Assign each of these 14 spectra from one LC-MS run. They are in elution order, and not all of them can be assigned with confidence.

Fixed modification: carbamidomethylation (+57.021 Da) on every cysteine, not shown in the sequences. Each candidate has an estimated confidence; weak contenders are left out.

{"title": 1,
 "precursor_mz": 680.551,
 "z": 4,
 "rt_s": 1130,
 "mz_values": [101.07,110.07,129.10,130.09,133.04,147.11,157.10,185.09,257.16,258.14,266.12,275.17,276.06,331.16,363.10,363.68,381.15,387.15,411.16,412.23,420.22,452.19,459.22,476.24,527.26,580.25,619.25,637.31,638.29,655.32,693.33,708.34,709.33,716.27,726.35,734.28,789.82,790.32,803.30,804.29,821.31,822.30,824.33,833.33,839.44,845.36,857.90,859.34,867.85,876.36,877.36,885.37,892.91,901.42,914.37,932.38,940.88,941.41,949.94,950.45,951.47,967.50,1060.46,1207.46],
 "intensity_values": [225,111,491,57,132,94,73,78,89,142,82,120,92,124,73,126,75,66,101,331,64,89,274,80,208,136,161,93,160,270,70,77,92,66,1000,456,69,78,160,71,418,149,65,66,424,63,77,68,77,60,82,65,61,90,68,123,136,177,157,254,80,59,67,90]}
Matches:
1) KSDGACDSPSSDKENSSQIAQDHQK	near certain
Calculated mass: 2718.1787 Da; Share of listed intensity explained: 86%; Observed mass: 2718.175 Da; Order taken from the database: K1-D3, G4-A5, S11-D12, K13-N15
Labelled peaks: 726.35 (y6), 129.10 (y1-H2O), 734.28 (b7), 839.44 (y7), 821.31 (b8), 412.23 (y3), 459.22 (b5), 655.32 (y5), 950.45 (y17^2+ isotope), 101.07 (Q immonium), 527.26 (y4), 619.25 (b6), 803.30 (b8-H2O), 638.29 (y5-NH3), 949.94 (y17^2+), 258.14 (y2-NH3), 940.88 (b18^2+), 133.04 (C(cam) immonium), 363.68 (y6^2+), 331.16 (b3), 275.17 (y2), 110.07 (H immonium), 411.16 (b8^2+), 147.11 (y1), 637.31 (y5-H2O), 709.33 (y6-NH3), 276.06 (int. CD), 1207.46 (b12), 901.42 (y16^2+), 452.19 (int. AQDH), 257.16 (y2-H2O), 266.12 (int. HQ), 790.32 (b15^2+ isotope), 185.09 (int. SP), 708.34 (y6-H2O), 867.85 (b17-H2O^2+), 857.90 (y15^2+), 381.15 (int. QDH), 363.10 (int. CDS), 157.10 (int. SP-CO), 804.29 (b8-NH3), 789.82 (b15^2+), 716.27 (b7-H2O), 387.15 (int. DSPS), 833.33 (b16^2+), 824.33 (b16-H2O^2+), 420.22 (y7^2+), 892.91 (y16-NH3^2+), 967.50 (y8), 130.09 (y1-NH3)

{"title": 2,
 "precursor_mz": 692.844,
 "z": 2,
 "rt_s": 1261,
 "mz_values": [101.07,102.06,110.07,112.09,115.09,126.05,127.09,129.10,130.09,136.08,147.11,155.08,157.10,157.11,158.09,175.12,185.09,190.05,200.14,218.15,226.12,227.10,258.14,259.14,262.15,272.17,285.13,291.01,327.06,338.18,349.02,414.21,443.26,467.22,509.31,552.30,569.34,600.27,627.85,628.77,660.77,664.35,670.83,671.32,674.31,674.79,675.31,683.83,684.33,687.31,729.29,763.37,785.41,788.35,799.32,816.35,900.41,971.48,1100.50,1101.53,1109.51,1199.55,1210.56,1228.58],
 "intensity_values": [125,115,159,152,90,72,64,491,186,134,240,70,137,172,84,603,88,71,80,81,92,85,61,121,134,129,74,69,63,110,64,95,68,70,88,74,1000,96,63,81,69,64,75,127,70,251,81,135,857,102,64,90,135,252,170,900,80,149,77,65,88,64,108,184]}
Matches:
1) RQEGESEPPVTR	near certain
Calculated mass: 1383.6743 Da; Share of listed intensity explained: 58%; Observed mass: 1383.673 Da; Order taken from the database: G4-E5, P8-V10
Labelled peaks: 569.34 (y5), 816.35 (b7), 684.33 (precursor-NH3^2+), 175.12 (y1), 788.35 (a7), 1228.58 (y11), 157.11 (y1-H2O), 799.32 (b7-NH3), 112.09 (R-NH3 immonium), 971.48 (y9), 683.83 (precursor-H2O^2+), 785.41 (y7), 101.07 (Q immonium), 259.14 (y2-NH3), 102.06 (E immonium), 1210.56 (b11), 687.31 (b6), 600.27 (b5), 414.21 (b3), 1109.51 (b10), 227.10 (int. EP), 158.09 (y1-NH3), 1100.50 (y10), 552.30 (y5-NH3)

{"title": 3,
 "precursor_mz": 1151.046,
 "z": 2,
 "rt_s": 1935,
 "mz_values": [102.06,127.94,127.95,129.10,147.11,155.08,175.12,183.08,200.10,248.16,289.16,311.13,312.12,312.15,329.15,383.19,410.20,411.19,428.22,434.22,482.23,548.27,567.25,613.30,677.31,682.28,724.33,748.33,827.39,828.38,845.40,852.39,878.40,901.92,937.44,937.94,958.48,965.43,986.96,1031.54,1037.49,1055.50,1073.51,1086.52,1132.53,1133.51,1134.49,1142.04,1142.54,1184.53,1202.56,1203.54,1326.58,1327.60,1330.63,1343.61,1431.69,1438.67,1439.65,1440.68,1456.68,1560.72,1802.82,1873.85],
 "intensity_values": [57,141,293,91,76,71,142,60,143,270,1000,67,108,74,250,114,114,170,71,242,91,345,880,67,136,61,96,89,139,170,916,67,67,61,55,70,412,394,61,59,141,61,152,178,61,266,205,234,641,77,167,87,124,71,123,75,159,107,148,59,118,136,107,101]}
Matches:
1) QAEVANQETKEDLPAENGETK	near certain
Calculated mass: 2300.0768 Da; Share of listed intensity explained: 61%; Observed mass: 2300.077 Da; Order taken from the database: Q1-A2, P14-A15, G18-E19
Labelled peaks: 845.40 (y8), 1142.54 (precursor-NH3^2+), 958.48 (y9), 548.27 (y5), 248.16 (y2), 329.15 (b3), 434.22 (y4), 1142.04 (precursor-H2O^2+), 828.38 (y8-NH3), 411.19 (b4-NH3), 1202.56 (y11), 1431.69 (y13), 1073.51 (y10), 1439.65 (b13-NH3), 200.10 (b2), 827.39 (y8-H2O), 677.31 (y6), 1560.72 (y14), 1326.58 (b12-NH3), 1330.63 (y12), 1456.68 (b13), 410.20 (b4-H2O), 312.12 (b3-NH3), 1802.82 (y16), 1438.67 (b13-H2O), 1873.85 (y17), 724.33 (b7-NH3), 129.10 (y1-H2O), 482.23 (b5-NH3), 1184.53 (y11-H2O), 147.11 (y1), 1343.61 (b12), 428.22 (b4), 937.94 (y17^2+ isotope), 852.39 (b8-H2O), 311.13 (b3-H2O), 613.30 (b6), 901.92 (y16^2+), 986.96 (y18^2+), 1055.50 (y10-H2O), 183.08 (b2-NH3), 102.06 (E immonium), 937.44 (y17^2+)

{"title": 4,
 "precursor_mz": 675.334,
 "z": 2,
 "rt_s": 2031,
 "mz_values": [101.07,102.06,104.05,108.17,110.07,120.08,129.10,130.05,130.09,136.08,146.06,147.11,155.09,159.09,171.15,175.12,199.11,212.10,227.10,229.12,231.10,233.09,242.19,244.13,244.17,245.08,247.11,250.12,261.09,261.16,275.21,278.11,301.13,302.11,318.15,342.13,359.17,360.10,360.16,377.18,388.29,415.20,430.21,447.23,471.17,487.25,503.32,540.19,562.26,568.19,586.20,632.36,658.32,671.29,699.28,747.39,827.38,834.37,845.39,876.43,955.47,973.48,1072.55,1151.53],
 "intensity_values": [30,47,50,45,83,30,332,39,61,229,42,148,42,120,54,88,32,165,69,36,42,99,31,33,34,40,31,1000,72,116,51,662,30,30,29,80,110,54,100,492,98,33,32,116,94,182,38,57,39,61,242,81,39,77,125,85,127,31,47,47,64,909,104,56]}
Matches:
1) NYVPEDEDLKK	near certain
Calculated mass: 1348.6511 Da; Share of listed intensity explained: 75%; Observed mass: 1348.653 Da; Order taken from the database: N1-Y2
Labelled peaks: 250.12 (a2), 973.48 (y8), 278.11 (b2), 377.18 (b3), 129.10 (y1-H2O), 586.20 (int. PEDED), 136.08 (Y immonium), 487.25 (y8^2+), 147.11 (y1), 699.28 (int. PEDEDL), 359.17 (b3-H2O), 1072.55 (y9), 360.16 (b3-NH3), 388.29 (y3), 471.17 (int. PEDE), 747.39 (y6), 632.36 (y5), 342.13 (int. PED), 261.09 (b2-NH3), 227.10 (int. PE), 955.47 (y8-H2O), 130.09 (y1-NH3), 360.10 (int. DED), 275.21 (y2), 876.43 (y7), 102.06 (E immonium), 245.08 (int. ED), 503.32 (y4), 229.12 (int. DL), 199.11 (int. PE-CO), 430.21 (y7-NH3^2+), 242.19 (int. LK)

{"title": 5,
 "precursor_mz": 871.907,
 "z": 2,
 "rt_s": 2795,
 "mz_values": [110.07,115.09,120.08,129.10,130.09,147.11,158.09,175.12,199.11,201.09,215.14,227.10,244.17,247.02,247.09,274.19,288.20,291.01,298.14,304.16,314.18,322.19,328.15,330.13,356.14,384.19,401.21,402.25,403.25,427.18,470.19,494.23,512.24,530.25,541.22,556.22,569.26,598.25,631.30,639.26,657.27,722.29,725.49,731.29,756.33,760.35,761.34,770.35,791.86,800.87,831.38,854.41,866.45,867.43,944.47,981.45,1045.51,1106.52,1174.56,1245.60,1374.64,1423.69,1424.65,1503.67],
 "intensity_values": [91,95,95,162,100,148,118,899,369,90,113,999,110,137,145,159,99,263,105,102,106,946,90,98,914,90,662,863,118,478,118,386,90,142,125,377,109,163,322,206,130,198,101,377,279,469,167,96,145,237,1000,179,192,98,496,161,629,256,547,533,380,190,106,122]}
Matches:
1) AAPEEAETLAETEPER	near certain
Calculated mass: 1741.8006 Da; Share of listed intensity explained: 61%; Observed mass: 1741.799 Da; Order taken from the database: none
Labelled peaks: 831.38 (y7), 227.10 (int. PE), 356.14 (int. PEE), 175.12 (y1), 401.21 (y3), 1045.51 (y9), 1174.56 (y10), 1245.60 (y11), 944.47 (y8), 427.18 (int. APEE), 760.35 (y6), 1374.64 (y12), 556.22 (int. PEEAE), 199.11 (int. PE-CO), 631.30 (y5), 800.87 (y14^2+), 791.86 (y14-H2O^2+), 530.25 (y4), 657.27 (int. PEEAET), 1503.67 (y13), 158.09 (y1-NH3), 215.14 (int. TL), 569.26 (b6), 298.14 (int. APE), 304.16 (y2), 330.13 (int. EEA), 115.09 (a2), 512.24 (y4-H2O), 328.15 (int. TEP), 384.19 (y3-NH3), 201.09 (int. EA)

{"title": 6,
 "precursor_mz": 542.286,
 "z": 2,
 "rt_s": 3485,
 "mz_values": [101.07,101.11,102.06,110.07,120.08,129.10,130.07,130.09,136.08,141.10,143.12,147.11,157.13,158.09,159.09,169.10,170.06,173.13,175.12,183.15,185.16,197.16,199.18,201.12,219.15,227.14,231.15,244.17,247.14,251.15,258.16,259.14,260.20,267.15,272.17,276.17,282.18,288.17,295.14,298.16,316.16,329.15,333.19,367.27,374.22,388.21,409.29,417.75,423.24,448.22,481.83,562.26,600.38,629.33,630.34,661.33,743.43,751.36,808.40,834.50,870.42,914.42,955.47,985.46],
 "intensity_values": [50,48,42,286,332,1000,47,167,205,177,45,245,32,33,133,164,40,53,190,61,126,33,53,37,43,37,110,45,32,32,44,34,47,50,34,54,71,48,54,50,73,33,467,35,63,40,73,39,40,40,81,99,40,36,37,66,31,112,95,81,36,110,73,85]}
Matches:
1) KDENRFFK	very likely
Calculated mass: 1082.5509 Da; Share of listed intensity explained: 32%; Observed mass: 1082.557 Da; Order taken from the database: D2-F7
Labelled peaks: 129.10 (y1-H2O), 120.08 (F immonium), 147.11 (y1), 130.09 (y1-NH3), 955.47 (y7), 276.17 (y2-H2O), 101.11 (a1), 102.06 (E immonium), 423.24 (y3-H2O)

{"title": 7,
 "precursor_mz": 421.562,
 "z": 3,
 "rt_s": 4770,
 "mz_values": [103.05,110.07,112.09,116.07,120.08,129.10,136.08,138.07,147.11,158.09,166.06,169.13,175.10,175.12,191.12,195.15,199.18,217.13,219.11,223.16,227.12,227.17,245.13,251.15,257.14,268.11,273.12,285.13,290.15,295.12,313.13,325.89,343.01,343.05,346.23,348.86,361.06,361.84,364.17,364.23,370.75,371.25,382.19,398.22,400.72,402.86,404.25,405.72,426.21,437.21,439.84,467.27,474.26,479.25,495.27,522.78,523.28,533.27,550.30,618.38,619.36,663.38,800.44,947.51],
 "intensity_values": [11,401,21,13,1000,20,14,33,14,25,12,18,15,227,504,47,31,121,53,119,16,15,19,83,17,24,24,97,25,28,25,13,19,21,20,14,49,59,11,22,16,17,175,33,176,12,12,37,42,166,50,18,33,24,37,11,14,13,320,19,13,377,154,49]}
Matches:
1) AFPFHIIFDR	near certain
Calculated mass: 1261.6608 Da; Share of listed intensity explained: 85%; Observed mass: 1261.664 Da; Order taken from the database: A1-F2
Labelled peaks: 120.08 (F immonium), 191.12 (a2), 110.07 (H immonium), 663.38 (y5), 550.30 (y4), 175.12 (y1), 400.72 (y6^2+), 382.19 (int. PFH), 437.21 (y3), 800.44 (y6), 217.13 (int. FP-CO), 223.16 (int. HI-CO), 285.13 (int. FH), 251.15 (int. HI), 219.11 (b2), 947.51 (y7), 495.27 (int. PFHI), 474.26 (y7^2+), 398.22 (int. FHI), 199.18 (int. II-CO), 290.15 (y2), 158.09 (y1-NH3), 273.12 (y2-NH3), 112.09 (R-NH3 immonium), 245.13 (int. FP), 257.14 (int. FH-CO), 227.17 (int. II), 523.28 (y8^2+ isotope), 348.86 (y8^3+), 533.27 (y4-NH3), 522.78 (y8^2+)

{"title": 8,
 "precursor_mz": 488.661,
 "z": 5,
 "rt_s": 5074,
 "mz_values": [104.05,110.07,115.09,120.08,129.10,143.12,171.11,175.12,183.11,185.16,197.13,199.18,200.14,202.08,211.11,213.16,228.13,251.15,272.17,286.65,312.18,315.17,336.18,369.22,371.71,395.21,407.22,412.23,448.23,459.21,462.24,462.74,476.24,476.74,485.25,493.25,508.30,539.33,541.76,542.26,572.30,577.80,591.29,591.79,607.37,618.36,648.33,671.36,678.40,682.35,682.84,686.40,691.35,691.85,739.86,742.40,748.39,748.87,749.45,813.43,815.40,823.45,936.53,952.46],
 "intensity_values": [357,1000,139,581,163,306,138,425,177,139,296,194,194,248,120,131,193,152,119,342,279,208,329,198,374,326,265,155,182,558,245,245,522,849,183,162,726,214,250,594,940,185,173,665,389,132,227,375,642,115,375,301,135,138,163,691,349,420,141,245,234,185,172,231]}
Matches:
1) QINHPELHMVLSNLAAVLM(+15.99)HR	very likely
Calculated mass: 2438.2675 Da; Share of listed intensity explained: 75%; Observed mass: 2438.269 Da; Order taken from the database: Q1-H4, P5-H8, M9-L14
Labelled peaks: 110.07 (H immonium), 572.30 (y4), 476.74 (b8-NH3^2+), 508.30 (y4-CH4SO), 742.40 (y6), 591.79 (b10-NH3^2+), 678.40 (y6-CH4SO), 542.26 (b9-NH3^2+), 459.21 (y3), 476.24 (b8-H2O^2+), 175.12 (y1), 748.87 (b13-NH3^2+), 607.37 (y5-CH4SO), 671.36 (y5), 371.71 (y6^2+), 104.05 (M immonium), 286.65 (y4^2+), 336.18 (y5^2+), 395.21 (y3-CH4SO), 143.12 (int. AV-CO), 312.18 (y2), 407.22 (y7^2+), 541.76 (b9-H2O^2+), 202.08 (int. SN), 813.43 (y7), 462.24 (int. INHP), 815.40 (b7-NH3), 952.46 (b8-NH3), 648.33 (b11-NH3^2+), 315.17 (int. LSN), 200.14 (int. IN-CO), 228.13 (int. IN), 485.25 (b8^2+), 591.29 (b10-H2O^2+), 493.25 (b4), 251.15 (int. LH), 185.16 (int. VL-CO), 691.85 (b12-NH3^2+), 171.11 (int. AV), 691.35 (b12-H2O^2+), 213.16 (int. VL)

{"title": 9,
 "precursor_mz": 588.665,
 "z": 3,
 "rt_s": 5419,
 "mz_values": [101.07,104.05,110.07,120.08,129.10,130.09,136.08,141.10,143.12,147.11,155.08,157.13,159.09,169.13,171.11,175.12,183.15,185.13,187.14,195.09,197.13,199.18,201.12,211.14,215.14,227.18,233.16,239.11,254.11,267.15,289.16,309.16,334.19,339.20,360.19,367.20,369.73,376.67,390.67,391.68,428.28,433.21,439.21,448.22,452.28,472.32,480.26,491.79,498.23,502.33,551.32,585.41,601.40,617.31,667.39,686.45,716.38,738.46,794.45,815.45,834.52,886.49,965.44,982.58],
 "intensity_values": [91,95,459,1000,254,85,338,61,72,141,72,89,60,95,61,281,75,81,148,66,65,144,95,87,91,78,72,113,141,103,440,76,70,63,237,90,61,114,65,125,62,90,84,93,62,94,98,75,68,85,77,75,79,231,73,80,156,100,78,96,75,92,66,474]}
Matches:
1) KAAM(+15.99)TSLMDLTLLLAR	toss-up
2) KAAMTSLM(+15.99)DLTLLLAR	long shot
Observed mass: 1762.973 Da
Labelled peaks for the first candidate: 175.12 (y1), 360.19 (b7^2+), 104.05 (M immonium), 472.32 (y4), 686.45 (y6), 585.41 (y5), 965.44 (b9)

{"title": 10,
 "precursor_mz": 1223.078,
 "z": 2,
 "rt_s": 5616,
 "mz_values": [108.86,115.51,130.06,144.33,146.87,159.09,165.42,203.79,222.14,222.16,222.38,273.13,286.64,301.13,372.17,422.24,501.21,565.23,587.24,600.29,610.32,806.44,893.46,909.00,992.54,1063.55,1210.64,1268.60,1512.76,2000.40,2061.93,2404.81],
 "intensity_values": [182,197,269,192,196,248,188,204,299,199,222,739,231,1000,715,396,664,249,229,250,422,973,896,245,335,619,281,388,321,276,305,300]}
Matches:
1) NWAEVFGEGNMFAVSPVSTFQK	near certain
Calculated mass: 2444.1471 Da; Share of listed intensity explained: 59%; Observed mass: 2444.141 Da; Order taken from the database: N1-W2, F6-E8, G9-M11, F12-A13, P16-V17, S18-T19, F20-K22
Labelled peaks: 301.13 (b2), 806.44 (y7), 893.46 (y8), 273.13 (a2), 372.17 (b3), 501.21 (b4), 610.32 (y5), 422.24 (y3), 992.54 (y9), 1512.76 (y14), 1210.64 (y11), 600.29 (b5), 159.09 (W immonium)

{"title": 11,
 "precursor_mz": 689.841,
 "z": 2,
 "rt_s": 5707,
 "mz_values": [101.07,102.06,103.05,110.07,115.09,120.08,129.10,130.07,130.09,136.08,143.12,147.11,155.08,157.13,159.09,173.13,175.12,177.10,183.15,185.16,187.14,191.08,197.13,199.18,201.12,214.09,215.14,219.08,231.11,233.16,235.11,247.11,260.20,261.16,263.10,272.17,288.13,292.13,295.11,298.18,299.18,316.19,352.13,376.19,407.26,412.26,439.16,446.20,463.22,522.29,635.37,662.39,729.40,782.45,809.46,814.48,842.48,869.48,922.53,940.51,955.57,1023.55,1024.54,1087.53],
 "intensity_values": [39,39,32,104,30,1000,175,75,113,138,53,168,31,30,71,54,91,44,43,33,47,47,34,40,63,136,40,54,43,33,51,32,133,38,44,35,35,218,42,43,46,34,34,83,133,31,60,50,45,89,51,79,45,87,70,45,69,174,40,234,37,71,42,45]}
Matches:
1) SGFM(+15.99)ASFLDFLK	near certain
Calculated mass: 1377.6639 Da; Share of listed intensity explained: 60%; Observed mass: 1377.667 Da; Order taken from the database: S1-F3, F7-L8
Labelled peaks: 120.08 (F immonium), 940.51 (y8), 292.13 (b3), 129.10 (y1-H2O), 869.48 (y7), 147.11 (y1), 260.20 (y2), 407.26 (y3), 130.09 (y1-NH3), 522.29 (y4), 782.45 (y6), 376.19 (int. FLD), 1023.55 (y9-CH4SO), 439.16 (b4), 219.08 (int. M(+15.99)A), 235.11 (int. SF), 446.20 (b5-CH4SO), 191.08 (int. M(+15.99)A-CO), 463.22 (int. SFLD), 263.10 (int. DF), 295.11 (int. FM(+15.99)), 261.16 (int. FL), 352.13 (int. GFM(+15.99)), 233.16 (int. FL-CO)

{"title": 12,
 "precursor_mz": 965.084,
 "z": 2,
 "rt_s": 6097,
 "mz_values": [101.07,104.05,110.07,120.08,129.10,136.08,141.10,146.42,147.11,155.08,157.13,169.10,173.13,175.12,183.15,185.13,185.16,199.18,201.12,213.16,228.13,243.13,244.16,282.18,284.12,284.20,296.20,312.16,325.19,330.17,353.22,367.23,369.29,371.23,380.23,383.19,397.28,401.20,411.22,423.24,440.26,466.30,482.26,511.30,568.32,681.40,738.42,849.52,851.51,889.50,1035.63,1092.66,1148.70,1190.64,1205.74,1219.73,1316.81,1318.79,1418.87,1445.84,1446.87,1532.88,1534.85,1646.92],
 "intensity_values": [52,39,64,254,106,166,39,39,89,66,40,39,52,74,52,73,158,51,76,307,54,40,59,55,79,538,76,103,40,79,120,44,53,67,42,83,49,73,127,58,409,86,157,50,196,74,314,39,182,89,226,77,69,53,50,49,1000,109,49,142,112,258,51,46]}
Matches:
1) LVALSEPALALLGLGAPPAR	near certain
Calculated mass: 1928.1459 Da; Share of listed intensity explained: 71%; Observed mass: 1928.153 Da; Order taken from the database: L1-V2, A10-L11, P17-A19
Labelled peaks: 1316.81 (y14), 284.20 (b3), 440.26 (y4), 738.42 (y8), 213.16 (b2), 1532.88 (y16), 1035.63 (y11), 568.32 (y6), 851.51 (y9), 185.16 (a2), 1445.84 (y15), 411.22 (int. EPAL), 353.22 (int. PALA), 312.16 (int. LSE-H2O), 466.30 (b5-H2O), 330.17 (int. LSE), 201.12 (int. LS), 175.12 (y1), 681.40 (y7), 185.13 (int. AL), 401.20 (int. ALSE), 1148.70 (y12), 371.23 (int. VALS), 423.24 (y4-NH3), 282.18 (int. PAL), 228.13 (int. GLG), 369.29 (a4), 173.13 (int. LS-CO), 511.30 (y5), 1219.73 (y13), 1418.87 (b15), 397.28 (b4), 157.13 (int. AL-CO), 141.10 (int. PA-CO), 169.10 (int. PA)

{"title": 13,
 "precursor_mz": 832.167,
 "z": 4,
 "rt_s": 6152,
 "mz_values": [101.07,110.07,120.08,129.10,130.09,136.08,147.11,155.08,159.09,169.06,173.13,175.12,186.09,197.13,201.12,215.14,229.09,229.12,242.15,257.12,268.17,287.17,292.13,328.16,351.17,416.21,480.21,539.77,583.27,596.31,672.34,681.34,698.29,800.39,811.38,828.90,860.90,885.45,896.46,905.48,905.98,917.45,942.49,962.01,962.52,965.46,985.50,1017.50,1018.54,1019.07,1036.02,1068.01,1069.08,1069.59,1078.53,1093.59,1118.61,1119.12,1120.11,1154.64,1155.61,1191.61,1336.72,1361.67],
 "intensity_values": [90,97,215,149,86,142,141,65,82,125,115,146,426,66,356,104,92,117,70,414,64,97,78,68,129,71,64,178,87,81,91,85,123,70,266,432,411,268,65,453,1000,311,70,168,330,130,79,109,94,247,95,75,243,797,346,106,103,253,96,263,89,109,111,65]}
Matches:
1) DISMNHLPGLLTSLLGLRPECEQSALEGM(+15.99)K	very likely
Calculated mass: 3324.6516 Da; Share of listed intensity explained: 38%; Observed mass: 3324.639 Da; Order taken from the database: D1-I2, S3-H6, P8-G9, S13-L14, G16-L26, G28-M29
Labelled peaks: 828.90 (y15-CH4SO^2+), 860.90 (y15^2+), 201.12 (a2), 1078.53 (b10), 917.45 (y16^2+), 885.45 (y16-CH4SO^2+), 811.38 (b7), 539.77 (b10^2+), 129.10 (y1-H2O), 147.11 (y1), 965.46 (b9), 351.17 (y3), 698.29 (b6), 229.12 (b2), 1191.61 (b11), 1017.50 (y18^2+), 287.17 (y3-CH4SO), 110.07 (H immonium), 101.07 (Q immonium), 130.09 (y1-NH3), 681.34 (b13-H2O^2+), 596.31 (b11^2+), 985.50 (y18-CH4SO^2+), 416.21 (y4-CH4SO), 480.21 (y4), 268.17 (int. LPG)

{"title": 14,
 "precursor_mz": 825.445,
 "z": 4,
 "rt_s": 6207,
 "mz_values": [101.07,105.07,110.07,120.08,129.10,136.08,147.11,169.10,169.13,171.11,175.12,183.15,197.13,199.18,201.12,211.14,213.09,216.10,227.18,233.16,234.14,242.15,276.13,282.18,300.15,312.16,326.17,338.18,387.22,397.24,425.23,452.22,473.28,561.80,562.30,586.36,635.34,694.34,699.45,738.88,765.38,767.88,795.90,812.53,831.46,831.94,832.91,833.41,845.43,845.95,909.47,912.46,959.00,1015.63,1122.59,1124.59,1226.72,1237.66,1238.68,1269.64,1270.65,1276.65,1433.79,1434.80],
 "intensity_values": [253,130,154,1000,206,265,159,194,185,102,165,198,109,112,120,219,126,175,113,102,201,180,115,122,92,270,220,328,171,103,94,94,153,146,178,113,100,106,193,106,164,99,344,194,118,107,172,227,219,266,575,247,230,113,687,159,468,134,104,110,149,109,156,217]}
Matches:
1) AVLTHSIQSAMHSIGGVQVLFPLFAQLDYR	very likely
Calculated mass: 3297.7332 Da; Share of listed intensity explained: 53%; Observed mass: 3297.751 Da; Order taken from the database: A1-V2, L3-H12, S13-I14, P22-L23, Q26-D28
Labelled peaks: 120.08 (F immonium), 1122.59 (y9), 909.47 (b18^2+), 795.90 (b16^2+), 338.18 (y2), 136.08 (Y immonium), 101.07 (Q immonium), 912.46 (y7), 959.00 (b19^2+), 845.43 (b17^2+), 211.14 (int. PL), 183.15 (int. PL-CO), 242.15 (int. IQ), 562.30 (y9^2+ isotope), 216.10 (int. QS), 175.12 (y1), 765.38 (y6), 110.07 (H immonium), 1270.65 (y10 isotope), 561.80 (y9^2+), 201.12 (int. SI), 1269.64 (y10), 1276.65 (b12), 694.34 (y5), 738.88 (b14^2+), 171.11 (b2), 635.34 (y10^2+)

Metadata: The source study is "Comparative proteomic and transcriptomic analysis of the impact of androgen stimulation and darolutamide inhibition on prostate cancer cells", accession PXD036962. The biological source of the sample is Homo sapiens. Sample conditions: strain: VCaP; material: prostate cancer cell line. The proteins underwent trypsin digestion. Measured on Q Exactive Plus (HCD).